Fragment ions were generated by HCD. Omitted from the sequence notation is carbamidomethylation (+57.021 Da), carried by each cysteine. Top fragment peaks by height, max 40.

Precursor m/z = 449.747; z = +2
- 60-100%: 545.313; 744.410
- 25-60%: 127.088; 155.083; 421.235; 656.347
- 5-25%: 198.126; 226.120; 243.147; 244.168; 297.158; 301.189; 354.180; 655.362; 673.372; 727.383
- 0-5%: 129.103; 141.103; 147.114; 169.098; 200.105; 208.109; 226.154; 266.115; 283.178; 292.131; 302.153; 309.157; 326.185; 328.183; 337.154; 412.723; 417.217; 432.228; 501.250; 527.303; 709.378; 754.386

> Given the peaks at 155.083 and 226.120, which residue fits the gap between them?
A difference of 71.037 is observed; it matches alanine (A), residue mass 71.037.

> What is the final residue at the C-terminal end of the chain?
Lysine, K.

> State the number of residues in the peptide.
A total of 9 residues.

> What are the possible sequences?
GPAQPFGPK, almost certain

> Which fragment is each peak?
a2 at 127.09, y1-H2O at 129.10, int. PA-CO at 141.10, y1 at 147.11, b2 at 155.08, int. PA at 169.10, a3 at 198.13, int. AQ at 200.11, b3-H2O at 208.11, b3 at 226.12, y2 at 244.17, y3-H2O at 283.18, int. PAQ at 297.16, y3 at 301.19, int. PFG at 302.15, a4 at 326.19, b4-NH3 at 337.15, b4 at 354.18, y8-NH3++ at 412.72, y8++ at 421.24, y5 at 545.31, y6-NH3 at 656.35, y6 at 673.37, y7-NH3 at 727.38, y7 at 744.41

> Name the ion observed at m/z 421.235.
The ion observed at m/z 421.235 is y8++. It represents the last 8 residues (PAQPFGPK), charge 2+.

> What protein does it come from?
ETS translocation variant 4 (ETV4, P43268), residues 471 to 479.